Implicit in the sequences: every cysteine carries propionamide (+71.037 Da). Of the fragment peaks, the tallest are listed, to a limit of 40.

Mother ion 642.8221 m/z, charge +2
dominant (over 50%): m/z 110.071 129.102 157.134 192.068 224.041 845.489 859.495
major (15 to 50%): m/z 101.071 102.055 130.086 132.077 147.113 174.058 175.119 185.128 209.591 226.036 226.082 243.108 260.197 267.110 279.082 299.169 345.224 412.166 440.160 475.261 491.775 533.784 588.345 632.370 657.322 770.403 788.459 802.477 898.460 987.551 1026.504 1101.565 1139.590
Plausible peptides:
  (+42.01)-MEHGSIITQAR [high]
Modified residues: acetylation on the N-terminus | Calculated mass: 1283.6292 Da | Explained intensity: 31% | Backbone bonds with an ion: 7 of 10 | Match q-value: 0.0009 | Precursor neutral mass: 1283.630 Da | Order not fixed by the main ion series: S5-I6, T8-A10
Peak labels: 101.071 (imm. Q), 102.055 (imm. E), 110.071 (imm. H), 174.058 (b1), 175.119 (y1), 412.166 (a3), 440.160 (b3), 475.261 (y4), 491.775 (y9(2+)), 588.345 (y5), 788.459 (y7), 845.489 (y8)

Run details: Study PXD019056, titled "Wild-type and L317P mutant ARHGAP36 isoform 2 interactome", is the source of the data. The sample comes from Mus musculus. Experimental condition: strain: NIH-3T3; material: fibroblast cells; treatment: retroviral transduction of ARHGAP36-LAP; time: 24 hours after transduction; medium: DMEM with 10% calf serum; extract: LAP tandem affinity purification (anti-GFP and S-protein beads), on-bead digest. Protease for the digest: trypsin.